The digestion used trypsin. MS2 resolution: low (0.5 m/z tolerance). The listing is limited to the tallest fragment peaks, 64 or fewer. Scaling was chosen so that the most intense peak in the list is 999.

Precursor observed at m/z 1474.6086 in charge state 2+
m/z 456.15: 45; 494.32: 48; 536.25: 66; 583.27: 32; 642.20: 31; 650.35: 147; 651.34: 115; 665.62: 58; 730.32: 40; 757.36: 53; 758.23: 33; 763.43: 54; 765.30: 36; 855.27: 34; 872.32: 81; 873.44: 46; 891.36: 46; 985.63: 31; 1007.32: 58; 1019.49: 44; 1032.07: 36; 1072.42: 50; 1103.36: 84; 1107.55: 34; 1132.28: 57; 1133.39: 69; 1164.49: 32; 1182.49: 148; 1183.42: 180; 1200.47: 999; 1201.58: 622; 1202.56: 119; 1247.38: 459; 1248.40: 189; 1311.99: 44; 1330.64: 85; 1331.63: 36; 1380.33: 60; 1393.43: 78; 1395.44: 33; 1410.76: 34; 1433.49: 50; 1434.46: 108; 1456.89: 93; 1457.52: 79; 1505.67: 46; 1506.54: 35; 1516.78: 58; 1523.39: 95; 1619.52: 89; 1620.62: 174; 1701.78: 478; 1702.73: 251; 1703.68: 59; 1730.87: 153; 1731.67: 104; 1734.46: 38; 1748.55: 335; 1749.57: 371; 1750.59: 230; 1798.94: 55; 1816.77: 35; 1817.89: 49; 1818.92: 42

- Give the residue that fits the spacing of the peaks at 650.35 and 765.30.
  gap=114.95; residue=aspartate (D); residue mass=115.03

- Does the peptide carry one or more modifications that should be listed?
  None to report.

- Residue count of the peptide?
  Peptide length = 24 residues.

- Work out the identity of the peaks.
  536.25 y4
650.35 y5 +N
765.30 y6 +D
1103.36 y9 +PQI
1200.47 y10 +P
1701.78 y14
1816.77 y15 +D
1410.76 y23++
456.15 b4
642.20 b5 +W
757.36 b6 +D
872.32 b7 +D
1132.28 b9 +EM
1247.38 b10 +D
1433.49 b12 +GE
1619.52 b13 +W
1748.55 b14 +E
1182.49 y10-H2O
1183.42 y10-NH3
855.27 b7-NH3
758.23 b6 M+1
873.44 b7 M+1
1201.58 y10 M+1
1248.40 b10 M+1
1702.73 y14 M+1
1749.57 b14 M+1

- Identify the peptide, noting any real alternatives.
  KPDDWDDEMDGEWEPPQIDNPEYK, 0.99

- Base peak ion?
  The identity of the m/z 1200.47 peak is y10: the last 10 residues (PPQIDNPEYK), charge 1+.

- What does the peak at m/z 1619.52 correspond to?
  m/z 1619.52 corresponds to b13, i.e. the first 13 residues (KPDDWDDEMDGEW), charge 1+.

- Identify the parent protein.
  Calreticulin (CGI_10015917, K1Q4S7), residues 348 to 371; the same sequence is also encoded elsewhere (other genes: 5).

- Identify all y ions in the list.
  y4, y5, y6, y9, y10, y14, y15 and y23.